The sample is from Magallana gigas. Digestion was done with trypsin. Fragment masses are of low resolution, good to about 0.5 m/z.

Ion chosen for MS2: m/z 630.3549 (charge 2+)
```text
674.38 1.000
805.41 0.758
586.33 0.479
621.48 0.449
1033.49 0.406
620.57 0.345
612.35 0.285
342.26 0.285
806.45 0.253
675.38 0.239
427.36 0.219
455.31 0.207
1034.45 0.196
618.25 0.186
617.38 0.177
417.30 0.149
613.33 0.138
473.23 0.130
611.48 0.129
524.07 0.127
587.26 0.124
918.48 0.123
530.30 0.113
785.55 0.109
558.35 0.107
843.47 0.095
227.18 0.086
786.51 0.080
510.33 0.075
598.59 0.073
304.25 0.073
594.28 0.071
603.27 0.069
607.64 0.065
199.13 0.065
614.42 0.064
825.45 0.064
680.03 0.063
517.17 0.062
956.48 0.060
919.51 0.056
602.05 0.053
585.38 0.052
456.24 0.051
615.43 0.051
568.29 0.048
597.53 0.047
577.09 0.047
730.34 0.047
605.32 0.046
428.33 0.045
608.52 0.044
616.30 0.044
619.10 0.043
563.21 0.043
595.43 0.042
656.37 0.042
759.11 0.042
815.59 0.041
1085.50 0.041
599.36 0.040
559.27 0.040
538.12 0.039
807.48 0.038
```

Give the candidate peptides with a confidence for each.
LLDIMGSLLER (secure, 99%)

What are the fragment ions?
y6 at 674.38, y7 at 805.41, b5 at 586.33, parent-H2O^2 at 621.48, y9 at 1033.49, b3 at 342.26, y7+i at 806.45, y6+i at 675.38, a4 at 427.36, b4 at 455.31, y9+i at 1034.45, y5 at 617.38, y3 at 417.30, b5+i at 587.26, y8 at 918.48, y4 at 530.30, a5 at 558.35, b8 at 843.47, b2 at 227.18, y2 at 304.25, a2 at 199.13, b8-H2O at 825.45, b9 at 956.48, y8+i at 919.51, b4+i at 456.24, b5-H2O at 568.29, b7 at 730.34, y6-H2O at 656.37, b10 at 1085.50

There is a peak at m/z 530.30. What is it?
m/z 530.30 is identified as y4, representing the last 4 residues (LLER), charge 1+.

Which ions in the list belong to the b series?
b2, b3, b4, b5, b7, b8, b9 and b10.

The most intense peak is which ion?
The peak at m/z 674.38 comes from y6, that is, the last 6 residues (GSLLER), charge 1+.